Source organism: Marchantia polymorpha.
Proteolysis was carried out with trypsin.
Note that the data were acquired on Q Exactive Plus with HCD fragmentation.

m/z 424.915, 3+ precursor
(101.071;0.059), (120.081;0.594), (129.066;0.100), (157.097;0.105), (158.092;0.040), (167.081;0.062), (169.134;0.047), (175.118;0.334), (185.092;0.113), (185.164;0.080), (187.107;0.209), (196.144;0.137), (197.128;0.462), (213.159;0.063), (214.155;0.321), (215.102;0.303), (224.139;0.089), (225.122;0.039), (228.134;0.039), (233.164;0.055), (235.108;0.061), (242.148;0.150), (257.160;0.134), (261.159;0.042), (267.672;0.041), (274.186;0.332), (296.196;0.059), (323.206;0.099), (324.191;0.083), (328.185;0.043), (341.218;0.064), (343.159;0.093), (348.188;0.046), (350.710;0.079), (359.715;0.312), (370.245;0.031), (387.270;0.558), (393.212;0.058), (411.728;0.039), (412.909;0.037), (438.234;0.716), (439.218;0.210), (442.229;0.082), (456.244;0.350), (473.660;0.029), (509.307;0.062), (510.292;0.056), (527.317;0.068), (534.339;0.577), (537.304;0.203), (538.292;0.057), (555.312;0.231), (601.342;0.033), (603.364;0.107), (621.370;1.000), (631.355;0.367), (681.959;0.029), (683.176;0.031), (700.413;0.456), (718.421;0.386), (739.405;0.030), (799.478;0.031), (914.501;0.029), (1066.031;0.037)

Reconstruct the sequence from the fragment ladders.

Precursor neutral mass is 1271.723 Da (m/z 424.915, charge state 3+).

y series, read from the C-terminus, beginning at water plus a proton (19.018):
y1 175.118: +156.100 = R
y2 274.186: +99.068 = V
y3 387.270: +113.084 = L/I
y4 534.339: +147.069 = F
y5 621.370: +87.031 = S
y6 718.421: +97.051 = P
Last y -> MH+ (whole peptide): 554.31 = a gap of unknown composition

The b ions, taken from the N-terminus, build up from a proton (1.007):
b2 242.148: +241.141 = a gap that fits L/I + Q (order open)
b3 341.218: +99.070 = V
b4 456.244: +115.026 = D
b5 555.312: +99.068 = V

These steps get as far as {241.141}VDVPSFLVR, leaving the gaps open. Each L may be isoleucine.

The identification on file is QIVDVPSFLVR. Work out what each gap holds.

Gap 241.141 -> QI (241.143)
Whole peptide: calculated 1271.724 Da, measured 1271.723.

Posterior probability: 99%
Peak annotations: 621.370 = y5, 438.234 = b4-H2O, 120.081 = imm. F, 534.339 = y4, 387.270 = y3, 197.128 = int VP, 700.413 = y6-H2O, 718.421 = y6, 456.244 = b4, 175.118 = y1, 274.186 = y2, 214.155 = a2, 359.715 = y6²⁺, 215.102 = int VD, 555.312 = b5, 439.218 = b4-NH3, 187.107 = int VD-CO, 537.304 = b5-H2O, 242.148 = b2, 257.160 = y2-NH3, 185.092 = int PS, 603.364 = y5-H2O, 157.097 = int PS-CO, 323.206 = b3-H2O, 224.139 = b2-H2O, 324.191 = b3-NH3, 185.164 = int IV-CO, 350.710 = y6-H2O²⁺, 527.317 = a5, 341.218 = b3, 213.159 = int IV, 167.081 = int PS-H2O, 235.108 = int SF, 101.071 = a1, 233.164 = int FL-CO, 169.134 = int VP-CO, 328.185 = int IVD, 261.159 = int FL, 267.672 = y4²⁺, 158.092 = y1-NH3, 225.122 = b2-NH3, 799.478 = y7-H2O, 370.245 = y3-NH3, 914.501 = y8-H2O